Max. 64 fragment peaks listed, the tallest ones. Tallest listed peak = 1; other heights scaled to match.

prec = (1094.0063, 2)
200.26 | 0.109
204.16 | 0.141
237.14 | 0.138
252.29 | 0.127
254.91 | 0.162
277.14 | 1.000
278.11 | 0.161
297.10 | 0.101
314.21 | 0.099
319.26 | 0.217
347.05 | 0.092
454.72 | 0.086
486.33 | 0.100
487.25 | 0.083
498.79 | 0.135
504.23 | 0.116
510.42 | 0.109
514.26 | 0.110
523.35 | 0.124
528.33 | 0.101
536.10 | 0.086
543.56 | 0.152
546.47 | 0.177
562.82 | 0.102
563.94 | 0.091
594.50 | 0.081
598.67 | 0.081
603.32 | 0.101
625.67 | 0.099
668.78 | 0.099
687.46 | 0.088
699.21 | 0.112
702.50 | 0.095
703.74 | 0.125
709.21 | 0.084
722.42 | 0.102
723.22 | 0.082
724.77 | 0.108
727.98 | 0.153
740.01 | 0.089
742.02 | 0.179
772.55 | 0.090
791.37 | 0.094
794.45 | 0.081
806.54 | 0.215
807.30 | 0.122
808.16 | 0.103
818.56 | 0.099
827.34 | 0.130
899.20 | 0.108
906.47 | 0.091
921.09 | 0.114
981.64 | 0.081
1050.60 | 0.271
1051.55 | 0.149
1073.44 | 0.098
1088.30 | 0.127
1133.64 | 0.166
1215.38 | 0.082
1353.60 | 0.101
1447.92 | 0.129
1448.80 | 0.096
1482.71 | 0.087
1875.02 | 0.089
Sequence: AKNPDDVSYM[Oxidation]PFPYNIDGK
Certainty: 99%
Alternatives: none in contention
PTMs: oxidation on M10
Calculated mass: 2185.9990 Da
Precursor mass error: -0.4 ppm
Matched intensity: 27%
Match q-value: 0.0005
Protein: Extracellular solute-binding protein family 1 (Ccel_2997, B8I8V9)
Precursor neutral mass: 2185.998 Da
Order taken from the database: A1-K2, P4-V7, Y9-M10, P11-F12, N15-I16, G18-K19
Matched peaks:
200.26: b2
204.16: y2
297.10: b3-NH3
314.21: b3
319.26: y3
528.33: y5-H2O
546.47: y5
709.21: y6
722.42: b7-H2O
724.77: y12^2+
806.54: y7
827.34: b8
1050.60: y9
1051.55: y9 isotope
1447.92: y12
1448.80: y12 isotope

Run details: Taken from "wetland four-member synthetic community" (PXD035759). Sample conditions: organism: Ruminiclostridium cellulolyticum + Desulfovibrio vulgaris + Methanospirillum hungatei + Methanosaeta concilii; strain: H10 + Hildenborough + JF-1 + GP6; material: cells (quad-culture cell pellet); medium: modified VM medium with 10 g/L cellulose. Peptides were produced with trypsin as the protease. Fragmentation: HCD; instrument: LTQ Orbitrap Elite. MS2 resolution: low (0.5 m/z tolerance).